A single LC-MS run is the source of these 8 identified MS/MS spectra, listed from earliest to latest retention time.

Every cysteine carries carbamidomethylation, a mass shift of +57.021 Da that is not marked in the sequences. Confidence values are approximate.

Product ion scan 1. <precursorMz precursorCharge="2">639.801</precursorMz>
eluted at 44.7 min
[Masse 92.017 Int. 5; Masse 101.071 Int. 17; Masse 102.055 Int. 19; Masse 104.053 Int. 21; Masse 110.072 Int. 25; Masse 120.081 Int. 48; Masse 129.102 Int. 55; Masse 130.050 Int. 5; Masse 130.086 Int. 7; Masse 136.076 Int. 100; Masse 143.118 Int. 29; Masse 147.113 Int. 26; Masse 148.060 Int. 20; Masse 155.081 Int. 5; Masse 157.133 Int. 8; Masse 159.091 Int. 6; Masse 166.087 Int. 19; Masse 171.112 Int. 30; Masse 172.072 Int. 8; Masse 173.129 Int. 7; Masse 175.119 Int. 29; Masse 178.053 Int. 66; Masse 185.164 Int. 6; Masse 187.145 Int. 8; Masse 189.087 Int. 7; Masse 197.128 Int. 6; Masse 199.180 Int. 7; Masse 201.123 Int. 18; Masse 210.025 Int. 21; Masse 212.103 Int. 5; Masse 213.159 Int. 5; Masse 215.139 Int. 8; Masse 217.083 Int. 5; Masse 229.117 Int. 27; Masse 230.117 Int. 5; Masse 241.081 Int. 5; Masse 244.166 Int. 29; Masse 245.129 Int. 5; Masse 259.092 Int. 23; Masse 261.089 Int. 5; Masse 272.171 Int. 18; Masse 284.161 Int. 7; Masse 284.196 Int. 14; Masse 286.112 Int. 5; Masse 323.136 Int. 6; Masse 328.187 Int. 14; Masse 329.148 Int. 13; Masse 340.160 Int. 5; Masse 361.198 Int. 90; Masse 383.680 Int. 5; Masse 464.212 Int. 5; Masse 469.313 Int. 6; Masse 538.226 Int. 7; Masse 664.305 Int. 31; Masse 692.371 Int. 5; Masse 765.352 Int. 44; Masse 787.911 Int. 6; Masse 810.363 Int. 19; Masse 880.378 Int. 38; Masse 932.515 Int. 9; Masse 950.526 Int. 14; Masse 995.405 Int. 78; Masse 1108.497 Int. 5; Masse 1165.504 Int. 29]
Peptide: LGIDDTSTDWR
Confidence in the match: 99%
PTMs: none
Source protein: Myo-inositol 2-dehydrogenase (FRAAL3556, Q0RJW1)
Residues whose order the peaks leave open: S7-D9
Peak assignments:
- 361.198: y2
- 995.405: y8
- 765.352: y6
- 880.378: y7
- 664.305: y5
- 171.112: b2
- 175.119: y1
- 143.118: a2
- 1165.504: y10
- 284.196: b3
- 159.091: Imm-W
- 1108.497: y9

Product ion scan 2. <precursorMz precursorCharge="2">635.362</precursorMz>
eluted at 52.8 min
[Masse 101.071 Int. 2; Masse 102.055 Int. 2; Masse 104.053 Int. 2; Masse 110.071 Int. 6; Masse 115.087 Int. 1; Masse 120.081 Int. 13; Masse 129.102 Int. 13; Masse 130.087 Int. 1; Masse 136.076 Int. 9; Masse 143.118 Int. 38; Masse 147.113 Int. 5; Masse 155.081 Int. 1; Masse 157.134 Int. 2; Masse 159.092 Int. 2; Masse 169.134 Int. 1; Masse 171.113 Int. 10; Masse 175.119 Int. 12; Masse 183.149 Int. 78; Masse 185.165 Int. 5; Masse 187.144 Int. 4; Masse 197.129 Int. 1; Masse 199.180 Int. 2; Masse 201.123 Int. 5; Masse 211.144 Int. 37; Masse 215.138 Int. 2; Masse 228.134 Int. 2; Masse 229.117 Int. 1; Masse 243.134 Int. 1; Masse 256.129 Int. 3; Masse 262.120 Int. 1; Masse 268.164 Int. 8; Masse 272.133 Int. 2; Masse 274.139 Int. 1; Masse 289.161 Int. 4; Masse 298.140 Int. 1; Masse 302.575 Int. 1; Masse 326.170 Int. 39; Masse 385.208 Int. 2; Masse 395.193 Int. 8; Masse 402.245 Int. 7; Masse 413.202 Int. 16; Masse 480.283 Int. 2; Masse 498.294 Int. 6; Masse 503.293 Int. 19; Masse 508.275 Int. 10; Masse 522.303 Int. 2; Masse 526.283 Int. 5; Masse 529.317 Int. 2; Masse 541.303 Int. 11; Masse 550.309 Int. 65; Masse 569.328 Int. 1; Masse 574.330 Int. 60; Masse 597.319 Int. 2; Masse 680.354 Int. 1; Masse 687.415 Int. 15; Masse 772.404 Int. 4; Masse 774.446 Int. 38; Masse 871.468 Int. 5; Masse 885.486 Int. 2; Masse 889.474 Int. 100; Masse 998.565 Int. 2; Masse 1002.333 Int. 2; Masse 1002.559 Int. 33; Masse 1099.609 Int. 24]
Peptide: GIPLDSIATLNR
Confidence in the match: 99%
PTMs: none
Source protein: Succinate dehydrogenase iron-sulfur protein (sdhB, Q0RE26)
Residues whose order the peaks leave open: G1-I2
Peak assignments:
- 889.474: y8
- 183.149: internal IP-CO
- 550.309: y10++
- 574.330: y5
- 326.170: internal PLD
- 143.118: a2
- 774.446: y7
- 211.144: internal IP
- 1002.559: y9
- 1099.609: y10
- 503.293: y4
- 413.202: internal PLDS
- 687.415: y6
- 175.119: y1
- 541.303: y10-H2O++
- 171.113: b2
- 268.164: b3
- 402.245: y3
- 201.123: internal SI
- 526.283: internal PLDSI
- 871.468: y8-H2O
- 289.161: y2
- 187.144: internal TL-CO
- 272.133: y2-NH3
- 228.134: internal LN
- 215.138: internal TL
- 229.117: internal LD
- 197.129: internal TL-H2O
Probable second peptide in the scan: SSVLLDQPWVK/2 at m/z 636.35, with y1 147.113, b3 274.139, y4 529.317, y7 885.486, y8 998.565

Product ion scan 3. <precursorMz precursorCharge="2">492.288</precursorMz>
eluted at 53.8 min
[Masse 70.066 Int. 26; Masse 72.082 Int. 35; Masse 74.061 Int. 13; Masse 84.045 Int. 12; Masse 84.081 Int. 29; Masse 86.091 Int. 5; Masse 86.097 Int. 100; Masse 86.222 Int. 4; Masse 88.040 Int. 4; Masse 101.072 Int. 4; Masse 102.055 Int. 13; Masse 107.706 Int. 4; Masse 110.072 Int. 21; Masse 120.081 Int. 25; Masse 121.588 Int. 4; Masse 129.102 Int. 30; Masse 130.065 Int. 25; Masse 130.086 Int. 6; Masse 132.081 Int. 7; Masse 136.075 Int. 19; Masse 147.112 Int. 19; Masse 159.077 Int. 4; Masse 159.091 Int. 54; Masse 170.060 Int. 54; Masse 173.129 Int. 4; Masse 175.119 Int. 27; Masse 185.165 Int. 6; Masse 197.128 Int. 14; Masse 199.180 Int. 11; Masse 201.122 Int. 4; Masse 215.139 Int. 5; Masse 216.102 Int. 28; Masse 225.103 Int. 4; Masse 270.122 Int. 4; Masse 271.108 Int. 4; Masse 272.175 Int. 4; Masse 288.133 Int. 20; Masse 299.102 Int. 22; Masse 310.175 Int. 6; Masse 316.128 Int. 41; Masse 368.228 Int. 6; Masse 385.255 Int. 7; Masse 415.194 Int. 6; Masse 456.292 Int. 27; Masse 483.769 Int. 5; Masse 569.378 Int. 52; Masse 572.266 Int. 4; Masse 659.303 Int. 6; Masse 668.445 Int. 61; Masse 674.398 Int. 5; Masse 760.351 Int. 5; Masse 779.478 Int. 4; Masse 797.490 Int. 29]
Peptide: WEVLAPLR
Confidence in the match: 99%
PTMs: none
Source protein: 3'-5' exoribonuclease (FRAAL5085, Q0RFL7)
Residues whose order the peaks leave open: P6-L7
Peak assignments:
- 86.097: Imm-L/I
- 668.445: y6
- 159.091: Imm-W
- 569.378: y5
- 316.128: b2
- 72.082: Imm-V
- 797.490: y7
- 175.119: y1
- 456.292: y4
- 70.066: Imm-P
- 288.133: a2
- 102.055: Imm-E
- 84.045: Imm-E-H2O
- 385.255: y3
- 368.228: y3-NH3
- 415.194: b3
- 483.769: parent-NH3++
- 779.478: y7-H2O

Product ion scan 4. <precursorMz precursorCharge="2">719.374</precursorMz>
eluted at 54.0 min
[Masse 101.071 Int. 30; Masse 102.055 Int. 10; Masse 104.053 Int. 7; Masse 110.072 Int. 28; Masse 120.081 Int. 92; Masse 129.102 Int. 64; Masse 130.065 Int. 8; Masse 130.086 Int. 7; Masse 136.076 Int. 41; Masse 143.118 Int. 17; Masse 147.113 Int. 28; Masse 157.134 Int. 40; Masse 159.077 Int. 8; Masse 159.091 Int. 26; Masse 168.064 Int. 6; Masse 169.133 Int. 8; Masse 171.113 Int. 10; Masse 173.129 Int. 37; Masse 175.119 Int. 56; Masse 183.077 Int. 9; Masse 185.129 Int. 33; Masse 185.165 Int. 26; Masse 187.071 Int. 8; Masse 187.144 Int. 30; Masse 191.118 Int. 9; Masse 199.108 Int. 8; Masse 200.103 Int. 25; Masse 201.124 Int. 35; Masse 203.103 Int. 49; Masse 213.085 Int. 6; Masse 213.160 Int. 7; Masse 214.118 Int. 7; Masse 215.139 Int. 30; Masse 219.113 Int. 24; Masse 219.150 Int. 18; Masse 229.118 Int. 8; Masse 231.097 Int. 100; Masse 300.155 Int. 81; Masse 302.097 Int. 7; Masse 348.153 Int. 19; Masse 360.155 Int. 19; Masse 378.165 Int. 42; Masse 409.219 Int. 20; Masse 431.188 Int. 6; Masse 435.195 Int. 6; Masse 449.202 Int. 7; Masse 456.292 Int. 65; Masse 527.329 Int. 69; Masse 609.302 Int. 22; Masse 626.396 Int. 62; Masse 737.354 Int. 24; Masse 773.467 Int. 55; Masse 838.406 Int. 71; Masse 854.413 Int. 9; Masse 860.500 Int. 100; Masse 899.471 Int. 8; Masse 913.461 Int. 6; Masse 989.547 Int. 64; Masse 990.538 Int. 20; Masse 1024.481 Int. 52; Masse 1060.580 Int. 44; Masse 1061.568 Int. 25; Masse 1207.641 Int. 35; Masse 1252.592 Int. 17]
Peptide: TEFAESFVAPAIR
Confidence in the match: 99%
PTMs: none
Source protein: Argininosuccinate synthase (argG, Q0RFB2)
Residues whose order the peaks leave open: T1-E2, P10-I12
Peak assignments:
- 231.097: b2
- 860.500: y8
- 120.081: Imm-F
- 527.329: y5
- 456.292: y4
- 989.547: y9
- 626.396: y6
- 175.119: y1
- 773.467: y7
- 203.103: a2
- 1060.580: y10
- 378.165: b3
- 157.134: internal AI-CO
- 1207.641: y11
- 185.129: internal AI
- 219.113: internal FA
- 360.155: b3-H2O
- 348.153: internal EFA
- 143.118: internal VA-CO
- 171.113: internal VA
- 102.055: Imm-E
- 191.118: internal FA-CO
- 449.202: b4
- 213.085: b2-H2O
- 431.188: b4-H2O

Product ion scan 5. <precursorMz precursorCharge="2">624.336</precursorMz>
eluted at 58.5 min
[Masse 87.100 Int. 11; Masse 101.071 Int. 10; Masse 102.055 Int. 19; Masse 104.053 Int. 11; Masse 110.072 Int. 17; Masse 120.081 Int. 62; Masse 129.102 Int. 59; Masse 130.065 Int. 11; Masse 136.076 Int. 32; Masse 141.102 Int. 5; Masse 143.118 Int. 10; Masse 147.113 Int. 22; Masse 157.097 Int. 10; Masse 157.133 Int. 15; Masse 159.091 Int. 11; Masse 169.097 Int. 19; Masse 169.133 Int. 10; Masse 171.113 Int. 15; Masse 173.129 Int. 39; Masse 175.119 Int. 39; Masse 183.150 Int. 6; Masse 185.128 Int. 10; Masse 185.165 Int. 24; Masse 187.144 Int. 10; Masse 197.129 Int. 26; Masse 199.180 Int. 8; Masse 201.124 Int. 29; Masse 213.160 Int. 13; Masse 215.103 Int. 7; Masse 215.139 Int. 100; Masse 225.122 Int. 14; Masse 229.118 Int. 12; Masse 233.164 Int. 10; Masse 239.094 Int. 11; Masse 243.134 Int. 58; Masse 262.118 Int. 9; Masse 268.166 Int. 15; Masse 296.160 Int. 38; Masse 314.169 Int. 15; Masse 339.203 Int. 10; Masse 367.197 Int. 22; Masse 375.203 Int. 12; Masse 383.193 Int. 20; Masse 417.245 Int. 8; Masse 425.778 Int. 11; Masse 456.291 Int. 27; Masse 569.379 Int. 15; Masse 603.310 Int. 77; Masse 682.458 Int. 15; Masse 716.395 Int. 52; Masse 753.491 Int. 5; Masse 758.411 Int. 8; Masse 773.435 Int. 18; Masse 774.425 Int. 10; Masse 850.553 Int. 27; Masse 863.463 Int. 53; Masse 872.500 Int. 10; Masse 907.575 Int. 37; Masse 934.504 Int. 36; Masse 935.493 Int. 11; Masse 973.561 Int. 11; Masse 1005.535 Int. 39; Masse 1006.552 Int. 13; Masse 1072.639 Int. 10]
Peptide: ELAAFLGELER
Confidence in the match: 99%
PTMs: none
Source protein: Zinc metalloendopeptidase (FRAAL4107, Q0RIC1)
Residues whose order the peaks leave open: E1-L2, G7-E8, L9-E10
Peak assignments:
- 215.139: a2
- 603.310: y5
- 120.081: Imm-F
- 243.134: b2
- 863.463: y7
- 716.395: y6
- 1005.535: y9
- 175.119: y1
- 296.160: b3-H2O
- 934.504: y8
- 367.197: b4-H2O
- 102.055: a1
- 314.169: b3
- 157.133: internal LA-CO
- 171.113: internal LG
- 225.122: b2-H2O
- 143.118: internal LG-CO
- 185.128: internal LA
- 417.245: y3

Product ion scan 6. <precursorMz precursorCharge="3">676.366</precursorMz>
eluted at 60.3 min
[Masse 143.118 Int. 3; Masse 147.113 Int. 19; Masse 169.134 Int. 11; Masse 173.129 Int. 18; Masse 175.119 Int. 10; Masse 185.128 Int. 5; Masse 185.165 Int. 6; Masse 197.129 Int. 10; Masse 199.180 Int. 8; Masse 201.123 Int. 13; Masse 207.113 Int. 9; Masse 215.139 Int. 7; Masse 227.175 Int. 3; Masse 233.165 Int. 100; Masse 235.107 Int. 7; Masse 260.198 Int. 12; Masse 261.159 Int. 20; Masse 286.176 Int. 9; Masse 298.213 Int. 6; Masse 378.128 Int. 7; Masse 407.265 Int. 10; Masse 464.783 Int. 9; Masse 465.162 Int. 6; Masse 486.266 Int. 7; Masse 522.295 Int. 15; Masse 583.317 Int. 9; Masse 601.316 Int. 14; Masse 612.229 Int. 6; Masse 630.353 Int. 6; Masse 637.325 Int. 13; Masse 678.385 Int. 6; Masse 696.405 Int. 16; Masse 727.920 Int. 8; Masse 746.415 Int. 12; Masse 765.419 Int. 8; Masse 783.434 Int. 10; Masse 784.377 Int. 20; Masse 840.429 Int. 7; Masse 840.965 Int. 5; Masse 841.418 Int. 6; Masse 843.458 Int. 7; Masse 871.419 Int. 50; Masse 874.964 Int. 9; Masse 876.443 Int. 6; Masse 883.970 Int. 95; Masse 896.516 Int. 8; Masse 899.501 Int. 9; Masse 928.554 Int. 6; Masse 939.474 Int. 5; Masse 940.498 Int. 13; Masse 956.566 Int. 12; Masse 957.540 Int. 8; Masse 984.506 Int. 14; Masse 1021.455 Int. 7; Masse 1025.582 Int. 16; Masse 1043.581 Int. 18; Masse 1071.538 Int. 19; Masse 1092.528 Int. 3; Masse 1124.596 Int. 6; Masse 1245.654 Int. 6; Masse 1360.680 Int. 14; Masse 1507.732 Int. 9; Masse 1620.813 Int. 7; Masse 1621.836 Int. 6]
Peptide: FISLREPLSLSFDDFIK
Confidence in the match: 99%
PTMs: none
Source protein: methionine--tRNA ligase (metG, Q0RS10)
Residues whose order the peaks leave open: S3-E6
Peak assignments:
- 233.165: a2
- 883.970: y15++
- 871.419: y7
- 261.159: b2
- 784.377: y6
- 147.113: y1
- 1071.538: y9
- 1043.581: b9
- 173.129: internal IS-CO
- 1025.582: b9-H2O
- 522.295: y4
- 984.506: y8
- 201.123: internal IS
- 637.325: y5
- 940.498: y16++
- 746.415: b6
- 956.566: b8
- 260.198: y2
- 407.265: y3
- 874.964: y15-H2O++
- 207.113: internal SF-CO
- 843.458: b7
- 486.266: internal SLRE
- 235.107: internal SF
- 378.128: internal FDD
- 1620.813: b14
- 465.162: internal SFDD

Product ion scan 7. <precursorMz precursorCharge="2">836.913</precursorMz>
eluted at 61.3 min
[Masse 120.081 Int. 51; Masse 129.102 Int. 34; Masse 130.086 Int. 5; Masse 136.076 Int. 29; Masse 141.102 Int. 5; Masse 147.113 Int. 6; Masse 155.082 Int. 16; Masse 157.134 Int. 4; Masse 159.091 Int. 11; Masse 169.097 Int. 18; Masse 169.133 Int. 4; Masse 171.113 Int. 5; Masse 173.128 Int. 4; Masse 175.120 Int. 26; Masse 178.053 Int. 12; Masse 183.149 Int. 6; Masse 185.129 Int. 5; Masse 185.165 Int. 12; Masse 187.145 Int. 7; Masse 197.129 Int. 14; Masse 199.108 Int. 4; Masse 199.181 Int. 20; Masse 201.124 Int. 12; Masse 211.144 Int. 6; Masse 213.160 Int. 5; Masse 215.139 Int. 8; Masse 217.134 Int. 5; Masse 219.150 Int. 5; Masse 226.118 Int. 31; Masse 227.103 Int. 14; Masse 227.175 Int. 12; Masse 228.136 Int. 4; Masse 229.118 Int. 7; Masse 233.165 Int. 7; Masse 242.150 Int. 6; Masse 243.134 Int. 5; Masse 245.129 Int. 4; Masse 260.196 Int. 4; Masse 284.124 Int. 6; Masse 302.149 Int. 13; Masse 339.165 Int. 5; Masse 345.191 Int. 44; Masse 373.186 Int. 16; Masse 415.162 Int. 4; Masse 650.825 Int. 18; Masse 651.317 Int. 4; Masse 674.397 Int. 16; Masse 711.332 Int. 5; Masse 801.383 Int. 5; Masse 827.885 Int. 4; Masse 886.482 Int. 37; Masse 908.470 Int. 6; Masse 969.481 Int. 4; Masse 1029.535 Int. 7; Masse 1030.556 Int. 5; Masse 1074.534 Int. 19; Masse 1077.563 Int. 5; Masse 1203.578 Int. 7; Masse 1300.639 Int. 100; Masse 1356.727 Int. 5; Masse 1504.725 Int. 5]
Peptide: APGFPEGMPDLAALMR
Confidence in the match: 99%
PTMs: none
Source protein: Signal recognition particle protein (ffh, Q0RDP1)
Residues whose order the peaks leave open: G7-M8, P9-D10, L11-M15
Peak assignments:
- 1300.639: y12
- 120.081: Imm-F
- 345.191: a4
- 886.482: y8
- 226.118: b3
- 175.120: y1
- 1074.534: y10
- 650.825: y12++
- 169.097: b2
- 155.082: internal PG
- 373.186: b4
- 674.397: y6
- 227.103: internal PE
- 302.149: internal PGF
- 201.124: internal DL-CO
- 229.118: internal DL
- 1203.578: y11
- 284.124: internal PEG
- 141.102: a2
- 1504.725: y14
- 185.129: internal LA
- 217.134: internal FP-CO
- 801.383: y15++
- 245.129: internal FP
- 415.162: internal PEGM
- 199.108: internal PE-CO
- 157.134: internal LA-CO

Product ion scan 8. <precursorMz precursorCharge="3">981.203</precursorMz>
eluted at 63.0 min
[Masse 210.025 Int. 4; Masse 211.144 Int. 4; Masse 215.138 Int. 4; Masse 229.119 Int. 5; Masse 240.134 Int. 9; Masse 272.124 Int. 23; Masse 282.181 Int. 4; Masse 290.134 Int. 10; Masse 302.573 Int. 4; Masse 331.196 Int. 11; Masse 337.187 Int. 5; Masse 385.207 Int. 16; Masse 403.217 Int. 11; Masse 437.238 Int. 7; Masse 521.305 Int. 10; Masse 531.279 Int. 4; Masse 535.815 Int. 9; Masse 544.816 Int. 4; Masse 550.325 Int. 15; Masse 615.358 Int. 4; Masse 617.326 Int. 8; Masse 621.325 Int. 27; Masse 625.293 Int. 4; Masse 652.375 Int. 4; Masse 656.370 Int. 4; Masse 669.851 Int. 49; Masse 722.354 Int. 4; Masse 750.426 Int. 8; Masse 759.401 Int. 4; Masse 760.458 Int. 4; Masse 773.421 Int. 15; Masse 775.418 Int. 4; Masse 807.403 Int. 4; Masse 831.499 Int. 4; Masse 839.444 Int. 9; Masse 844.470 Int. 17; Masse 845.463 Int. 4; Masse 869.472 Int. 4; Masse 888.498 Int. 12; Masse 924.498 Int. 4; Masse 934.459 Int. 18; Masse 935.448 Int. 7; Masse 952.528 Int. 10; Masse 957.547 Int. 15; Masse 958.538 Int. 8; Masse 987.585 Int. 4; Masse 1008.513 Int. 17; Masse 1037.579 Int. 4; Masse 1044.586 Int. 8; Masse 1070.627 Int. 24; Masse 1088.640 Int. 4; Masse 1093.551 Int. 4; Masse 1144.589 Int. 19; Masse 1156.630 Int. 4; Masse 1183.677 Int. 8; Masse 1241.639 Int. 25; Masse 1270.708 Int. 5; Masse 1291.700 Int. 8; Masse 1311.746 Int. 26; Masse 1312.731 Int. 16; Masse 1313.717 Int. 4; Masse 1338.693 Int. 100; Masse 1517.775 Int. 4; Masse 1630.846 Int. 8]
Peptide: DFVTALQLDTKLDGIPASVLASALQQAR
Confidence in the match: 90%
PTMs: none
Source protein: Polyribonucleotide nucleotidyltransferase (pnp, Q0RDT1)
Residues whose order the peaks leave open: D1-L8, D9-G14, P16-V19, S22-A23, L24-R28
Peak assignments:
- 1311.746: y13
- 844.470: y8
- 957.547: y9
- 773.421: y7
- 888.498: b8
- 1630.846: b15
- 759.401: b14++
- 615.358: y5
- 656.370: y13++
- 1517.775: b14

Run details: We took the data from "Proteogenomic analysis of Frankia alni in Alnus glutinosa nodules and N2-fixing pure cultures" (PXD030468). Sample from Frankia alni. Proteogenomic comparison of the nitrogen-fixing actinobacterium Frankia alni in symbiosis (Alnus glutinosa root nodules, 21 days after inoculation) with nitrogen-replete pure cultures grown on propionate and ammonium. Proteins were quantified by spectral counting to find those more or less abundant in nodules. Pellets lysed in LDS buffer with bead-beating, short SDS-PAGE, single-band in-gel reduction, iodoacetamide alkylation and trypsin digestion. NanoLC C18 60 min gradient on a Q Exactive HF, Top20 data-dependent acquisition, spectral counting. Experimental condition: strain: ACN14a. For digestion, trypsin was used. For these measurements the instrument was Q Exactive HF.